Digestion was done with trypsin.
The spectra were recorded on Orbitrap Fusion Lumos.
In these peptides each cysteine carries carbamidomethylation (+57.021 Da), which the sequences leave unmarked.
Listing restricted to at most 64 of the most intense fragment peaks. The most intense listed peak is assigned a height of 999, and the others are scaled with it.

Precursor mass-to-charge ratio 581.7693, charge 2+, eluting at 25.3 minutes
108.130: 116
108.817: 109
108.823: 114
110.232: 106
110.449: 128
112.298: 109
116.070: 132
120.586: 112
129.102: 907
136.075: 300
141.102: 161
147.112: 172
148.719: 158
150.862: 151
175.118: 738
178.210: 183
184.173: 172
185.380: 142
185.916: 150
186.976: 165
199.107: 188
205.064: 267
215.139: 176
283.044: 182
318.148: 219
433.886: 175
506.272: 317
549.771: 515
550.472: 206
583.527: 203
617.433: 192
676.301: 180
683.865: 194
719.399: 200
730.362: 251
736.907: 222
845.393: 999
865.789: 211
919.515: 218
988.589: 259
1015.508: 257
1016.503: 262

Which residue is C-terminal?
R (arginine).

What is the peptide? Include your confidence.
M(ox)GIDSHMISR 99%

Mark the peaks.
y7 at 845.393; y1 at 175.118; parent-64^2 at 549.771; y4 at 506.272; b2 at 205.064; y9 iso1 at 1016.503; y9 at 1015.508; y6 at 730.362; b3 at 318.148

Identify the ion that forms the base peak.
Peak m/z 845.393 -> y7: the last 7 residues (DSHMISR), charge 1+.

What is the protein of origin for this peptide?
PfkB domain protein (Fjoh_4043, A5FCM4), residues 41 to 50.